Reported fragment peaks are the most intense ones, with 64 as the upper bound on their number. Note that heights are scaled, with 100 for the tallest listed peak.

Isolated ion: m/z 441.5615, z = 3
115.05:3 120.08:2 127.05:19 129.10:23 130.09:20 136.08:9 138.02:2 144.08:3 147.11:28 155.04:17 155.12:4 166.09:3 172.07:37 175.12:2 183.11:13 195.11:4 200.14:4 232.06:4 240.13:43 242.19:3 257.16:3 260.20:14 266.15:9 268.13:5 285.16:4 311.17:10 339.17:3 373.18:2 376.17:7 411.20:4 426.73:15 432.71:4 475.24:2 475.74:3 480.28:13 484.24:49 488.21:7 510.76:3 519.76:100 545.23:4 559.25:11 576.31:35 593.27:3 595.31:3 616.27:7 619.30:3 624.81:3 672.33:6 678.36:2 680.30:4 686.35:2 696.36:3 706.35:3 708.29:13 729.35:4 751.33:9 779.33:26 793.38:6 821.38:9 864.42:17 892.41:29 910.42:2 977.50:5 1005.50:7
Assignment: GNIADRTDGYLK (99%)
Chemical formula: C56H91N17O20 | Calculated monoisotopic mass: 1321.6626 Da | Precursor mass error: +0.0 ppm | Matched intensity: 57% | Source protein: P2X purinoceptor 2 (P2RX2, Q9UBL9) | Location: 213-224 | Residues the ladder does not order: G1-N2, G9-Y10
Fragment ions:
| m/z | ion |
|---|---|
| 147.11 | y1 +K |
| 260.20 | y2 +L |
| 480.28 | y4 +GY |
| 595.31 | y5 +D |
| 696.36 | y6 +T |
| 426.73 | y7++ +R |
| 484.24 | y8++ +D |
| 519.76 | y9++ +A |
| 576.31 | y10++ +I |
| 172.07 | b2 +GN |
| 285.16 | b3 +I |
| 129.10 | y1-H2O |
| 130.09 | y1-NH3 |
| 242.19 | y2-H2O |
| 475.24 | y8-H2O++ |
| 475.74 | y8-NH3++ |
| 510.76 | y9-H2O++ |
| 624.81 | y11-NH3++ |
| 155.04 | b2-NH3 |
| 268.13 | b3-NH3 |
| 339.17 | b4-NH3 |
| 144.08 | a2 |
| 257.16 | a3 |
| 373.18 | int. DRT |
| 488.21 | int. DRTD |
| 136.08 | imm. Y |

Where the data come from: The sample under study is from Homo sapiens. Proteolysis: trypsin. Fragmentation = HCD.